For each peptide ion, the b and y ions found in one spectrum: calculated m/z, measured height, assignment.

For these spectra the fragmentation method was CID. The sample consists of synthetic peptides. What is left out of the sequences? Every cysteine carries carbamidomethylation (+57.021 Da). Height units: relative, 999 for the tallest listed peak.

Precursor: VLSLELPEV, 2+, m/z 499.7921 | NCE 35
pic 344.1816 / 999 <y3>
pic 655.4025 / 793 <b6>
pic 457.2657 / 576 <y4>
pic 542.3184 / 402 <b5>
pic 881.4979 / 315 <b8>
pic 786.4244 / 87 <y7>
pic 213.1598 / 65 <b2>
pic 413.2758 / 65 <b4>
pic 752.4553 / 54 <b7>
pic 247.1288 / 33 <y2>
pic 586.3083 / 33 <y5>
pic 300.1918 / 22 <b3>
pic 699.3923 / 22 <y6>
pic 899.5084 / 22 <y8>

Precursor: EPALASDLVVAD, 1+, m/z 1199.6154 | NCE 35
pic 995.5408 / 999 <b10>
pic 896.4724 / 789 <b9>
pic 1066.5779 / 749 <b11>
pic 797.4039 / 180 <b8>
pic 684.3199 / 40 <b7>
pic 482.2609 / 20 <b5>
pic 718.3618 / 20 <y7>
pic 902.4829 / 20 <y9>
pic 973.5201 / 10 <y10>
pic 1070.5729 / 10 <y11>

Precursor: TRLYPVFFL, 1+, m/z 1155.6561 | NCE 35
pic 1024.5615 / 999 <b8>
pic 622.3599 / 749 <y5>
pic 877.4930 / 330 <b7>
pic 785.4232 / 190 <y6>
pic 534.3035 / 170 <b4>
pic 1054.6084 / 160 <y8>
pic 730.4246 / 140 <b6>
pic 371.2401 / 60 <b3>
pic 426.2387 / 60 <y3>
pic 631.3562 / 50 <b5>
pic 898.5073 / 40 <y7>
pic 525.3071 / 20 <y4>

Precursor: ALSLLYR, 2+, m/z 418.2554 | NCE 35
pic 651.3824 / 999 <y5>
pic 185.1284 / 307 <b2>
pic 451.2664 / 211 <y3>
pic 338.1823 / 173 <y2>
pic 498.3286 / 135 <b5>
pic 564.3504 / 96 <y4>
pic 272.1605 / 77 <b3>
pic 385.2445 / 77 <b4>
pic 175.1190 / 38 <y1>
pic 326.1949 / 38 <y5²⁺>
pic 382.7369 / 19 <y6²⁺>
pic 661.3920 / 19 <b6>

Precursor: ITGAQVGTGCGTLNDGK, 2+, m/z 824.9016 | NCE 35
pic 1079.4786 / 999 <y11>
pic 1178.5470 / 337 <y12>
pic 921.4095 / 325 <y9>
pic 570.3246 / 244 <b6>
pic 717.8357 / 244 <y15²⁺>
pic 768.3596 / 174 <y16²⁺>
pic 546.2882 / 151 <y5>
pic 1022.4572 / 151 <y10>
pic 704.3574 / 139 <y7>
pic 1445.6689 / 105 <b15>
pic 433.2041 / 93 <y4>
pic 728.3937 / 93 <b8>
pic 864.3880 / 93 <y8>
pic 653.8065 / 81 <y13²⁺>
pic 785.4152 / 81 <b9>
pic 1103.5150 / 81 <b12>
pic 471.2562 / 70 <b5>
pic 647.3359 / 58 <y6>
pic 689.3250 / 58 <y14²⁺>
pic 945.4459 / 58 <b10>
pic 1216.5990 / 58 <b13>
pic 1306.6056 / 58 <y13>
pic 1330.6420 / 58 <b14>
pic 319.1612 / 46 <y3>
pic 627.3461 / 46 <b7>
pic 1434.6642 / 35 <y15>
pic 343.1976 / 23 <b4>
pic 511.7322 / 23 <y10²⁺>
pic 589.7772 / 23 <y12²⁺>
pic 1002.4673 / 23 <b11>
pic 1377.6427 / 23 <y14>
pic 1502.6904 / 23 <b16>

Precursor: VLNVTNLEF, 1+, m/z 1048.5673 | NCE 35
pic 883.4883 / 999 <b8>
pic 754.4457 / 859 <b7>
pic 623.3035 / 130 <y5>
pic 641.3617 / 130 <b6>
pic 836.4149 / 70 <y7>
pic 527.3188 / 60 <b5>
pic 426.2711 / 40 <b4>
pic 722.3719 / 40 <y6>
pic 327.2027 / 30 <b3>
pic 522.2559 / 30 <y4>

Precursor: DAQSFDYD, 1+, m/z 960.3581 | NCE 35
pic 827.3206 / 999 <b7>
pic 664.2573 / 280 <b6>
pic 646.2355 / 220 <y5>
pic 774.2941 / 120 <y6>
pic 549.2303 / 90 <b5>
pic 559.2035 / 50 <y4>
pic 402.1619 / 40 <b4>
pic 315.1299 / 20 <b3>
pic 845.3312 / 20 <y7>

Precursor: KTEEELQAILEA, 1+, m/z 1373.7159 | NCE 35
pic 1284.6682 / 999 <b11>
pic 1042.5415 / 979 <b9>
pic 1155.6256 / 809 <b10>
pic 929.4575 / 280 <b8>
pic 858.4203 / 140 <b7>
pic 730.3618 / 120 <b6>
pic 617.2777 / 30 <b5>

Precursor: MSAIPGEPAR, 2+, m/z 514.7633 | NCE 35
pic 626.3256 / 999 <y6>
pic 403.2010 / 539 <b4>
pic 290.1169 / 160 <b3>
pic 810.4468 / 40 <y8>
pic 313.6665 / 30 <y6²⁺>
pic 739.4097 / 30 <y7>
pic 219.0798 / 20 <b2>
pic 343.2088 / 20 <y3>
pic 500.2537 / 20 <b5>
pic 529.2729 / 20 <y5>
pic 686.3178 / 20 <b7>
pic 897.4789 / 20 <y9>
pic 370.2085 / 10 <y7²⁺>

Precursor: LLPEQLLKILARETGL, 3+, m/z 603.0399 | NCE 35
pic 790.9722 / 999 <y14²⁺>
pic 809.9982 / 267 <b14²⁺>
pic 646.3519 / 93 <y6>
pic 838.5089 / 93 <b15²⁺>
pic 581.3293 / 81 <b5>
pic 227.1754 / 70 <b2>
pic 575.3148 / 46 <y5>
pic 759.4359 / 46 <y7>
pic 468.2999 / 35 <b8²⁺>
pic 524.8419 / 35 <b9²⁺>
pic 694.4134 / 35 <b6>
pic 807.4974 / 23 <b7>
pic 1048.6765 / 23 <b9>
pic 872.5200 / 12 <y8>
pic 935.5924 / 12 <b8>